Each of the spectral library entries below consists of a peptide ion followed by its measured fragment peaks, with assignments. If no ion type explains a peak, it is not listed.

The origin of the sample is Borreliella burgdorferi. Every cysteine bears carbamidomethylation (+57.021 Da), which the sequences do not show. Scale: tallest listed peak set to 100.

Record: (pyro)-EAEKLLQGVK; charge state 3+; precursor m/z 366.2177
84.045[23.7] a_1
84.081[40.9] Imm-K-NH3
86.097[75.9] Imm-L/I
101.071[12.5] Imm-Q
102.055[8.0] Imm-E
129.103[100.0] y_1-H2O
130.087[40.5] y_1-NH3
147.113[59.3] y_1
155.082[17.1] a_2
183.077[6.8] b_2
285.156[7.2] int(QGV)
303.203[20.9] y_3
413.252[11.2] y_4-H2O
414.236[35.7] y_4-NH3
431.262[12.1] y_4
440.215[9.3] b_4
525.303[7.0] a_5
535.288[29.6] b_5-H2O
544.346[9.3] y_5
553.299[47.8] b_5
657.430[6.3] y_6
Estimated confidence: 0.99

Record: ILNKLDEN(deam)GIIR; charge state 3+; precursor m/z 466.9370
102.055[5.6] Imm-E
175.119[17.5] y_1
199.181[38.4] a_2
227.176[10.1] b_2
228.135[7.2] int(LN)
243.146[13.7] int(NK)
288.204[9.5] y_2
356.230[12.9] int(LNK)
401.288[5.0] y_3
458.310[50.5] y_4
469.314[10.4] b_4
471.257[7.7] int(NKLD)
529.797[27.3] y_9++
573.337[39.2] y_5
578.306[9.3] y_10-NH3++
586.818[28.9] y_10++
634.356[4.4] y_11-H2O++
634.848[11.7] y_11-NH3++
643.361[22.1] y_11++
684.369[5.8] y_6-H2O
702.379[36.4] y_6
799.395[3.9] y_7-H2O
817.406[86.0] y_7
912.476[5.0] y_8-H2O
930.490[100.0] y_8
1058.585[13.3] y_9
Estimated confidence: 0.99